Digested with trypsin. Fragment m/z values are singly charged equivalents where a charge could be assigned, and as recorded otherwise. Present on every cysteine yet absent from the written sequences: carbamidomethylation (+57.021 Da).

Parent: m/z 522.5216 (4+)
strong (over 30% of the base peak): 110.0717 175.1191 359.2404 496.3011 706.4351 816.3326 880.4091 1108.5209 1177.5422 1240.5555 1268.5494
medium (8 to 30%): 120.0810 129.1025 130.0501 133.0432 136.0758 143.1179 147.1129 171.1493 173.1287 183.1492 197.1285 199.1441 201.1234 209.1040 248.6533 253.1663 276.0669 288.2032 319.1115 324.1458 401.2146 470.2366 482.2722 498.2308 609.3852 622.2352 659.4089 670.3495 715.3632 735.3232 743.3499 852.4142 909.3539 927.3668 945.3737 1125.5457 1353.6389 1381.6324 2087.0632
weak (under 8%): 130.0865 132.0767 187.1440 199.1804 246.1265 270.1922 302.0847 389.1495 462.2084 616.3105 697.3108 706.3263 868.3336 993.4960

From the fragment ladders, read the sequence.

The precursor ion (m/z 522.5216, charge 4+) has a neutral mass of 2086.057 Da.

y ladder (C-terminus first), start = water + proton (19.018):
y1 175.1191: +156.1013 = R
y2 288.2032: +113.0841 = L/I
y3 359.2404: +71.0372 = A
y4 496.3011: +137.0607 = H
y5 609.3852: +113.0841 = L/I
y6 706.4351: +97.0499 = P
Last y ion to MH+: 1380.63 = a gap, left open

With a proton (1.007) as the starting point, the b ladder from the N-terminus reads:
b2 270.1922: +269.1849 = a gap (could be L/I + R, in either order)
b4 482.2722: +212.0800 = a gap (could be D + P, in either order)
b6 743.3499: +261.0777 = a gap (could be C(+57.02) + T, or M(+15.99) + N, in either order)
b7 880.4091: +137.0592 = H
b8 993.4960: +113.0869 = L/I
b9 1108.5209: +115.0249 = D
b10 1268.5494: +160.0285 = C(+57.02)
b11 1381.6324: +113.0830 = L/I

Combined: [gap 269.1849][gap 212.0800][gap 261.0777]HLDCLPLHALR. These steps give only the mass of each gap. Read L as L or I.

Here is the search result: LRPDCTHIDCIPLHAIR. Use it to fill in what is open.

LR weighs 269.185, for the gap of 269.1849.
PD weighs 212.080, for the gap of 212.0800.
C[Carbamidomethyl]T weighs 261.078, for the gap of 261.0777.
Whole peptide: calculated 2086.056 Da, measured 2086.057.

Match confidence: 99%
Peaks accounted for: {"Imm-H": 110.0717, "Imm-C(cam)": 133.0432, "y1": 175.1191, "int(HA)": 209.1040, "y4^2": 248.6533, "b2-NH3": 253.1663, "b2": 270.1922, "int(DC)": 276.0669, "y2": 288.2032, "y3": 359.2404, "int(IDC)": 389.1495, "b4": 482.2722, "y4": 496.3011, "y5": 609.3852, "y6": 706.4351, "b6": 743.3499, "a7": 852.4142, "b7": 880.4091, "b8": 993.4960, "b9": 1108.5209, "a10": 1240.5555, "b10": 1268.5494, "a11": 1353.6389, "b11": 1381.6324, "p": 2087.0632}